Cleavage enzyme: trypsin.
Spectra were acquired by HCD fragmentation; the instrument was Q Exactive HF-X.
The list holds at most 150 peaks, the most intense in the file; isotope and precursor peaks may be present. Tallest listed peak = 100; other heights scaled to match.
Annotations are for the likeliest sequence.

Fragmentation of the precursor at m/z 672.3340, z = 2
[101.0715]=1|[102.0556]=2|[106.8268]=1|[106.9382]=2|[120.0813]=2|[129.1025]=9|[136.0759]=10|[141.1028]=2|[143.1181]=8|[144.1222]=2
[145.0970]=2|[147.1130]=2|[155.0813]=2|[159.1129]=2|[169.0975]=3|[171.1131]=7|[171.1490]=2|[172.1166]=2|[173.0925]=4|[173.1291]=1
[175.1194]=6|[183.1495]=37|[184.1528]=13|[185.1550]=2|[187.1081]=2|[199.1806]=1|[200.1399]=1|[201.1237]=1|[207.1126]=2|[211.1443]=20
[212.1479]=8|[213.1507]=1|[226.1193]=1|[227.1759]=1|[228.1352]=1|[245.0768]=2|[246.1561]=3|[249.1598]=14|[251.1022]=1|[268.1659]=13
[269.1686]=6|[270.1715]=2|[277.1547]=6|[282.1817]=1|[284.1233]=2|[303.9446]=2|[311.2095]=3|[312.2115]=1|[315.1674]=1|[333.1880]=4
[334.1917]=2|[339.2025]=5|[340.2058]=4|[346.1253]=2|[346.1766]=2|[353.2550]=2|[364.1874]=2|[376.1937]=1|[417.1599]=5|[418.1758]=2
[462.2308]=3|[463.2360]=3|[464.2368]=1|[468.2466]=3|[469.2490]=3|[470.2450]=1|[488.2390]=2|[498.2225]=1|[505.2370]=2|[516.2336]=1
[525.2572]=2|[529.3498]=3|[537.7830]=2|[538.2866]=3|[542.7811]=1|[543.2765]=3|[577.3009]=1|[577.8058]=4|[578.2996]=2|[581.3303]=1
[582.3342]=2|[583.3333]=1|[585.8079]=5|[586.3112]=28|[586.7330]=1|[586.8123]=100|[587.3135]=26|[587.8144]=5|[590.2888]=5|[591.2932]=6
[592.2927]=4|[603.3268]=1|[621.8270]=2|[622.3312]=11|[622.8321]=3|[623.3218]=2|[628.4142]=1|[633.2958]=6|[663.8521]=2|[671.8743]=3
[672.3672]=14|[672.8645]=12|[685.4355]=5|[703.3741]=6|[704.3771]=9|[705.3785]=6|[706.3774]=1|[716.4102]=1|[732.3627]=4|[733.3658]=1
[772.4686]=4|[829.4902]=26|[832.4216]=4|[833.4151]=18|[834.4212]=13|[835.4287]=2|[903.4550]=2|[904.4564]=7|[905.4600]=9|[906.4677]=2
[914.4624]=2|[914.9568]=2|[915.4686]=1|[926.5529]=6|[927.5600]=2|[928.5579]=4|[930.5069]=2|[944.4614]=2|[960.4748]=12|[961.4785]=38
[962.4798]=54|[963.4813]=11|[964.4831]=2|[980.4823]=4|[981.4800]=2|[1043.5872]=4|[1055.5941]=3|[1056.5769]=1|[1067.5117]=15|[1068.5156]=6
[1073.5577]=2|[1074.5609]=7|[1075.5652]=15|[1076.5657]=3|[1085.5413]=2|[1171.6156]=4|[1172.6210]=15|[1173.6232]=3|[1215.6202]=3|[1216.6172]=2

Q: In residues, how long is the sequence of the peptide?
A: 11 residues in total.

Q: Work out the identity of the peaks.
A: 175.1194 y1 +R, 376.1937 y3 +NS, 505.2370 y4 +E, 633.2958 y5 +Q, 732.3627 y6 +V, 833.4151 y7 +T, 980.4823 y8 +F, 1067.5117 y9 +S, 277.1547 b2 +LY, 364.1874 b3 +S, 525.2572 y9-18^2, 346.1766 b3-18, 249.1598 a2, 101.0715 imm. Q, 102.0556 imm. E, 120.0813 imm. F, 136.0759 imm. Y, 733.3658 y6 iso1, 834.4212 y7 iso1, 835.4287 y7 iso2, 981.4800 y8 iso1, 1068.5156 y9 iso1

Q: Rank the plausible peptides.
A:
1) LYSFTVQENSR 0.99
Likely also present: ATEDVGSGVALVAR/2 at m/z 672.86, with 173.0925 b2, 246.1561 y2, 417.1599 b4, 516.2336 b5, 529.3498 y5, 628.4142 y6, 685.4355 y7, 772.4686 y8, 829.4902 y9, 928.5579 y10, 1043.5872 y11, 1172.6210 y12